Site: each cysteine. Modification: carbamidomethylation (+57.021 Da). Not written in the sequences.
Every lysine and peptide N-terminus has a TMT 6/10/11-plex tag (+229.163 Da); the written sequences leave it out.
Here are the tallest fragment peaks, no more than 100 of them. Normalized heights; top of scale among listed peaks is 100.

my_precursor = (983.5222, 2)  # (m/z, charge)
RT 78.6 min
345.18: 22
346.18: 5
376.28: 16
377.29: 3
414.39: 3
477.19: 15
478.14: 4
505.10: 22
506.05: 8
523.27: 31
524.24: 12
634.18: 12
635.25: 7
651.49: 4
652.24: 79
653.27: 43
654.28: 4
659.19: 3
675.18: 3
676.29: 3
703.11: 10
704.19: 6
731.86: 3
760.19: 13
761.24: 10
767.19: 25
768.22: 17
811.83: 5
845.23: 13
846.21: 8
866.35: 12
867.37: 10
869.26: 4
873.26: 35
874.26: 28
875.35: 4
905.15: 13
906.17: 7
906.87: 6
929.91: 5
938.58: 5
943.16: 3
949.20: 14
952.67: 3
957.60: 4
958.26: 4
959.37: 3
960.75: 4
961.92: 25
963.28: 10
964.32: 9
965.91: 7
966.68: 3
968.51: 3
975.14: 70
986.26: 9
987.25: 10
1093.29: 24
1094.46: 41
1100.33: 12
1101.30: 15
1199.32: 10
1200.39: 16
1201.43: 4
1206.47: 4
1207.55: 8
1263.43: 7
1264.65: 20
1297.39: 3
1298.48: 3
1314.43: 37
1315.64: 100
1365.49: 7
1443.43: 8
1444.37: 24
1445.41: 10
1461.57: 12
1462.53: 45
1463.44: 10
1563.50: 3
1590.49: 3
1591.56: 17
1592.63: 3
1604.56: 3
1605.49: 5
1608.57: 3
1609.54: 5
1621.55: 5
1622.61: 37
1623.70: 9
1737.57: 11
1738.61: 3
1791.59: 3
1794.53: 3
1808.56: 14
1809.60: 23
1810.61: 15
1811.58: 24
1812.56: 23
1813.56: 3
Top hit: DCPTGILNVDEFK (confident, 99%)
Modifications: only the fixed ones | Formula: C81[13C]8H142N18[15N]2O27S | Calculated mass: 1965.0283 Da | Mass error: +0.8 ppm | Matched intensity: 37% | Bonds covered: 11 of 12 | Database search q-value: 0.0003 | Measured neutral mass: 1965.030 Da
Fragment annotation: 345.18 is b1; 376.28 is y1; 377.29 is y1 M+1; 477.19 is a2; 505.10 is b2; 506.05 is b2 M+1; 523.27 is y2; 524.24 is y2 M+1; 634.18 is y3-H2O; 652.24 is y3; 653.27 is y3 M+1; 675.18 is a4; 703.11 is b4; 760.19 is b5; 767.19 is y4; 866.35 is y5; 873.26 is b6; 963.28 is y6-NH3; 968.51 is b7-H2O; 986.26 is b7; 1093.29 is y7; 1100.33 is b8; 1199.32 is b9; 1206.47 is y8; 1297.39 is b10-NH3; 1314.43 is b10; 1443.43 is b11; 1461.57 is y11; 1590.49 is b12; 1604.56 is y12-NH3

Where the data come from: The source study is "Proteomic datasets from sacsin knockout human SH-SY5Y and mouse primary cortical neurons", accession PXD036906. This sample is of Mus musculus origin. The digest was prepared with trypsin. Peptides were fragmented with CID. Fragment m/z values are accurate only to about 0.5.